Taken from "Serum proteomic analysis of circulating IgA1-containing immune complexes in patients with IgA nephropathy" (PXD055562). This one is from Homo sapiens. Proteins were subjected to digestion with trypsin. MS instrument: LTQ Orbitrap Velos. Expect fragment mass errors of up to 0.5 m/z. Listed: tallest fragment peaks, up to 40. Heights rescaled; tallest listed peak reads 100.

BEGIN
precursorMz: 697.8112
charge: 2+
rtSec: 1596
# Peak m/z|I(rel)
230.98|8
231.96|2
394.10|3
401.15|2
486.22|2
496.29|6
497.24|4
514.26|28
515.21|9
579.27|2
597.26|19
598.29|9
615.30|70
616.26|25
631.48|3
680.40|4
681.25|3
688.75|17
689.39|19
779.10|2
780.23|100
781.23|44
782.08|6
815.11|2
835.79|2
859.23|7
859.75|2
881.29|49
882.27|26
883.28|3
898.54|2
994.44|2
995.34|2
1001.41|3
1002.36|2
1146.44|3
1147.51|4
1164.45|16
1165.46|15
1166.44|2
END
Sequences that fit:
- VETALTPDACYPD | 99%
Formula: C60H91N13O23S
Calculated monoisotopic mass: 1393.6071 Da
Explained intensity: 84%
Cleavages seen: 5 of 12
Species: Homo sapiens
Cleavage: one end was not made by the enzyme
Interpreted peaks: y7 at 780.23, b6 at 615.30, y8 at 881.29, y7 13C at 781.23, b5 at 514.26, y8 13C at 882.27, b6 13C at 616.26, b6-H2O at 597.26, precursor-H2O^2 at 688.75, b11 at 1164.45, b5 13C at 515.21, b6-H2O 13C at 598.29, y2 at 230.98, b5-H2O at 496.29, b11-NH3 at 1147.51, b11-H2O at 1146.44, b10 at 1001.41, y3 at 394.10, b4 at 401.15, b10 13C at 1002.36